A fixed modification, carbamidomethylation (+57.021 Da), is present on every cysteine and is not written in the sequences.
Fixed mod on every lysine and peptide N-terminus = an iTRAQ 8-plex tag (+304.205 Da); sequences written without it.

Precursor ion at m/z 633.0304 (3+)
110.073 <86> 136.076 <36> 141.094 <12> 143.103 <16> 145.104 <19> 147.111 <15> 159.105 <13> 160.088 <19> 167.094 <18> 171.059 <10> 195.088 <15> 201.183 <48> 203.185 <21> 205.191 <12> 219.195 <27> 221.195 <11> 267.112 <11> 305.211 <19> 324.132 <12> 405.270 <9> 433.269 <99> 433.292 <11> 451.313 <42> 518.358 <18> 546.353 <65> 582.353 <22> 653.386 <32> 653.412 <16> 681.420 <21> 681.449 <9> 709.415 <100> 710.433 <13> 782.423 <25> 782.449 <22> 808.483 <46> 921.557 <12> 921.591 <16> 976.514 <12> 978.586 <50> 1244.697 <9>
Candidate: QLYVLGHEAMK, confident
Modifications: only the fixed ones | Formula: C72[13C]14H141N21[15N]2O22S | Mass error: -3.1 ppm | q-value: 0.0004 | Measured neutral mass: 1896.069 Da
Explained peaks: 451.31 y1; 582.35 y2; 653.39 y3; 782.45 y4; 976.51 y6; 433.27 b1; 546.35 b2; 709.42 b3; 808.48 b4; 921.56 b5; 978.59 b6; 1244.70 b8; 405.27 a1; 518.36 a2; 681.42 a3; 167.09 int. GH-CO; 195.09 int. GH; 110.07 Imm-H; 136.08 Imm-Y; 305.21 cleaved tag

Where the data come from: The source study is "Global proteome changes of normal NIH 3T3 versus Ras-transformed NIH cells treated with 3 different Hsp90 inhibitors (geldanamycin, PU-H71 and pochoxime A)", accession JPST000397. The sample was sourced from Mus musculus. Recorded for this sample: material: cultured fibroblast cells; time: 24 h treatment; medium: DMEM with 10% fetal bovine serum; mixed in run: normal NIH-3T3 and Ras-transformed NIH-3T3 cells treated with vehicle (DMSO), geldanamycin, PU-H71 or pochoxime A. For digestion, trypsin was used. MS used: TripleTOF 5600.